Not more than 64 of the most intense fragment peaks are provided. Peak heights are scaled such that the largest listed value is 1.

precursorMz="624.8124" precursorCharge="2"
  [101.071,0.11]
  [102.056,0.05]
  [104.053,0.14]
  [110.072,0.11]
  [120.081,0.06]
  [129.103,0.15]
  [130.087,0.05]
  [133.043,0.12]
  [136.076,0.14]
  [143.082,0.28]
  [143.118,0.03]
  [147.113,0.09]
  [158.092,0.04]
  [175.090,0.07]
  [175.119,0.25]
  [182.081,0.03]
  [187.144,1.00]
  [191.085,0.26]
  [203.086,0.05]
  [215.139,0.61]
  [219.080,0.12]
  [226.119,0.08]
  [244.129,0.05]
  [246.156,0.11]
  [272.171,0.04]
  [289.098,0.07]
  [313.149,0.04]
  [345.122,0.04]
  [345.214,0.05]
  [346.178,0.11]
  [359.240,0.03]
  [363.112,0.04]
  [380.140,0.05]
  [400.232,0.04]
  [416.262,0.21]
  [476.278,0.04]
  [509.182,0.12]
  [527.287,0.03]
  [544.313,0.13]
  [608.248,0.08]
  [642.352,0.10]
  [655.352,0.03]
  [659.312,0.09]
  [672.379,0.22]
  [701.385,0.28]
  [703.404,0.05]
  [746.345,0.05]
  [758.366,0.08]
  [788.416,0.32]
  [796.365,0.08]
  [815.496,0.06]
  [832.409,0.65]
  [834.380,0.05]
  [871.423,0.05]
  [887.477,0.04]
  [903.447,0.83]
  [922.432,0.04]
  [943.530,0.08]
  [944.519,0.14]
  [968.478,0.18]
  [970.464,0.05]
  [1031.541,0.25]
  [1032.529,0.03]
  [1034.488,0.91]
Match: TLMAC(+57.02)QQGIAR
Posterior probability: 99%
Modifications: carbamidomethylation on C5; Chemical formula: C50H89N17O16S2; Calculated monoisotopic mass: 1247.6115 Da; Bonds covered: 8 of 10; Protein: IFT80/172/WDR35 TPR domain-containing protein (Tb10.70.6920, Q38CC3); Protein positions: 8-18; Protein's organism: Trypanosoma brucei; Measured neutral mass: 1247.610 Da; Residues whose order the peaks leave open: T1-L2
Explained peaks:
* 101.071 = immonium Q
* 104.053 = immonium M
* 133.043 = immonium C(cam)
* 158.092 = y1-NH3
* 175.090 = int MA-CO
* 175.119 = y1
* 187.144 = a2
* 203.086 = int MA
* 215.139 = b2
* 246.156 = y2
* 289.098 = int C(+57.02)Q
* 346.178 = b3
* 359.240 = y3
* 416.262 = y4
* 655.352 = y6-NH3
* 672.379 = y6
* 832.409 = y7
* 903.447 = y8
* 1034.488 = y9

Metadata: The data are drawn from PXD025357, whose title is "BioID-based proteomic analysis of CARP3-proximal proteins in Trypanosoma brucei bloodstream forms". Sample origin: Trypanosoma brucei. Recorded for this sample: material: cells; time: bloodstream form. Proteins were proteolysed with trypsin. The instrument in this experiment was Q Exactive. Where isotope peaks gave a fragment's charge, it was converted to its singly charged m/z.